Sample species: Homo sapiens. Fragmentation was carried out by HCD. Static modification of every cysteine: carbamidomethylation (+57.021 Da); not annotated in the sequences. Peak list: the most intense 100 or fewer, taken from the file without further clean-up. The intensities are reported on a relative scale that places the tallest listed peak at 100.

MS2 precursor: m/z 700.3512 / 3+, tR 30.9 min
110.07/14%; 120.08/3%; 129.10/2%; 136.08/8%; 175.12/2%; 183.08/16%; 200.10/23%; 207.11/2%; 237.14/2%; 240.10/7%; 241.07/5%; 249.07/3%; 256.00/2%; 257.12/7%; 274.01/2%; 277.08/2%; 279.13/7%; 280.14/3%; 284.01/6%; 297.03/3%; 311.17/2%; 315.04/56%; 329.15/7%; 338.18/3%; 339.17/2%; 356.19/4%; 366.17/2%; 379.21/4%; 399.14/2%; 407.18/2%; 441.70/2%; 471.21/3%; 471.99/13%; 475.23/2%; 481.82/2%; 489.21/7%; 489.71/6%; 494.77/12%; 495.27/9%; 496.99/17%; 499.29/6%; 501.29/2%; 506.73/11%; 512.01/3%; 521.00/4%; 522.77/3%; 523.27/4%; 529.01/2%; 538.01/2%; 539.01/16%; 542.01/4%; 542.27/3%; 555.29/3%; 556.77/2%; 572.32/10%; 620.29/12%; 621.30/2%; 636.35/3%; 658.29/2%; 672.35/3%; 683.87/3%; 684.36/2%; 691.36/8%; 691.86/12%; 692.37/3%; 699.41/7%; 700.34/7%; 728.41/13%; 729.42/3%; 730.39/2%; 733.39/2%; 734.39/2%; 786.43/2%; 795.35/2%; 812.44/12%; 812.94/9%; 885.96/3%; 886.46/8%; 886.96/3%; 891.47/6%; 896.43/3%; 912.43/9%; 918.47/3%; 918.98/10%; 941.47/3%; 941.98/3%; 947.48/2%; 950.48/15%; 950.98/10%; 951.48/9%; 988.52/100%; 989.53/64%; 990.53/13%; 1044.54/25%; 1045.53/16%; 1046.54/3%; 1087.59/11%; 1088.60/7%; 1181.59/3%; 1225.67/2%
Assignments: 110.07 = Imm-H; 136.08 = Imm-Y; 175.12 = y1; 183.08 = b2-NH3; 200.10 = b2; 237.14 = int(HV); 277.08 = int(EM(ox)); 280.14 = int(AAH); 329.15 = b3; 356.19 = y3-NH3; 379.21 = int(VAAH); 494.77 = y9++; 495.27 = y9++ iso1; 501.29 = y4; 506.73 = b10++; 555.29 = y5-NH3; 572.32 = y5; 683.87 = y13++; 728.41 = y7; 729.42 = y7 iso1; 733.39 = y14++; 812.44 = y16++; 812.94 = y16++ iso1; 885.96 = y17++; 891.47 = y8; 941.47 = y18-H2O++; 941.98 = y18-H2O++ iso1; 950.48 = y18++; 950.98 = y18++ iso1; 951.48 = y18++ iso2; 988.52 = y9; 989.53 = y9 iso1; 990.53 = y9 iso2; 1087.59 = y10; 1088.60 = y10 iso1
Proposed sequence: AQEM(ox)GTVAAHVPYGVAQTPR
Confidence: 99%
Calculated mass: 2098.0266 Da | Mass error: +2.5 ppm | Explained intensity: 53% | Protein's organism: Homo sapiens